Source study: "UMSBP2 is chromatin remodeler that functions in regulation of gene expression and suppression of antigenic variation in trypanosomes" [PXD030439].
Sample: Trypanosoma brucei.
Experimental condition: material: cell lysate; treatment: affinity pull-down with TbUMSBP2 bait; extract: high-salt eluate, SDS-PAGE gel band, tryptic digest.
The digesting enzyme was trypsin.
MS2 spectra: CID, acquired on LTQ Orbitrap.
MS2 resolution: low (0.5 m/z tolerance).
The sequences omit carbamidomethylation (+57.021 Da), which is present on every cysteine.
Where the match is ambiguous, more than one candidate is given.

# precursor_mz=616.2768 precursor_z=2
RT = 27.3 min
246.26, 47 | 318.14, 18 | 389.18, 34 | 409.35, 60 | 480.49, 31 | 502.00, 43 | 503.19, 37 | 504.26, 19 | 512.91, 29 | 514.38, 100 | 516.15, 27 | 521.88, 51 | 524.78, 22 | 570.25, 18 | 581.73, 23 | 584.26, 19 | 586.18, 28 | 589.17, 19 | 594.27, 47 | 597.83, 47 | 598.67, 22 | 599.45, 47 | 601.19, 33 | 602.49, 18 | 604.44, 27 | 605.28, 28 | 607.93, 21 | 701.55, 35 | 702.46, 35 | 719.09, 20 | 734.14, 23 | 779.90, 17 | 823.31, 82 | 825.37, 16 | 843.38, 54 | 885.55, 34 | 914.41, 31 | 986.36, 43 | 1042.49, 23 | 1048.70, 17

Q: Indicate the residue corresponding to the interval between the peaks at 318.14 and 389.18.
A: The match is alanine (A): gap 71.04, residue mass 71.04.

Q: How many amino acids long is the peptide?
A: Number of residues: 10.

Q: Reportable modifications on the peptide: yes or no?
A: Yes, it has acetylation on the N-terminus and oxidation on M1.

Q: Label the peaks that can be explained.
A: 823.31 b7; 409.35 y3; 843.38 y7; 521.88 y9++; 246.26 y2; 986.36 b8; 389.18 b3; 480.49 y4; 914.41 y8; 512.91 y9-H2O++; 605.28 b5; 1042.49 y9; 318.14 b2; 825.37 y7-H2O

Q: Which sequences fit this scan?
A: [+42.0106]-M[+15.9949]QADTFAYAR
Certainty: confident, 99%

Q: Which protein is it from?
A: Kinesin-like protein, putative (Tb11.01.2530, Q383K3), residues 1 to 10.

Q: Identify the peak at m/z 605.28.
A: m/z: 605.28 | Ion: b5 | Description: the first 5 residues (MQADT), charge 1+

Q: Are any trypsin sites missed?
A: None were missed.